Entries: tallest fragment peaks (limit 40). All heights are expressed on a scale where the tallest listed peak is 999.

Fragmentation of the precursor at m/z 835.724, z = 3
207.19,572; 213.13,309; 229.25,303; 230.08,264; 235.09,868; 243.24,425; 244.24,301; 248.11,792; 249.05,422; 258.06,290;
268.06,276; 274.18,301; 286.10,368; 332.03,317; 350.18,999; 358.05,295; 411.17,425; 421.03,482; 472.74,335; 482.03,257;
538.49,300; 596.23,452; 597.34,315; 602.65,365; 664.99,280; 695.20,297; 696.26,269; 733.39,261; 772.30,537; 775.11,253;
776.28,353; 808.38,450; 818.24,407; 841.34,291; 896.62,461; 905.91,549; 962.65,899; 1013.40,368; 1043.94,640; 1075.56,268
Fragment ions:
* 248.11 = y2 +TK
* 411.17 = y3 +Y
* 482.03 = y4 +A
* 596.23 = y5 +N
* 695.20 = y6 +V
* 808.38 = y7 +L
* 602.65 = y10 2+ +EHE
* 235.09 = b2 +M[Oxidation]S
* 350.18 = b3 +D
* 421.03 = b4 +A
* 905.91 = b15 2+
* 332.03 = b3-H2O
Peptide: M[Oxidation]SDAYIEESFLEHELVNAYTK (99%)
Calculated mass: 2504.1417 Da; Explained intensity: 38%; Source protein: Toxin YokI (yokI, O31998); Location: 90-110; Stretches of unproven order: M1-S2, Y5-L11, E12-E14, T20-K21

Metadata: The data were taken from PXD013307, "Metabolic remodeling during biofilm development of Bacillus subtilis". The sample analysed here came from Bacillus subtilis subsp. subtilis NCIB 3610 = ATCC 6051 = DSM 10. The proteins underwent trypsin digestion. Fragment ions were generated by HCD. Expect fragment mass errors of up to 0.5 m/z.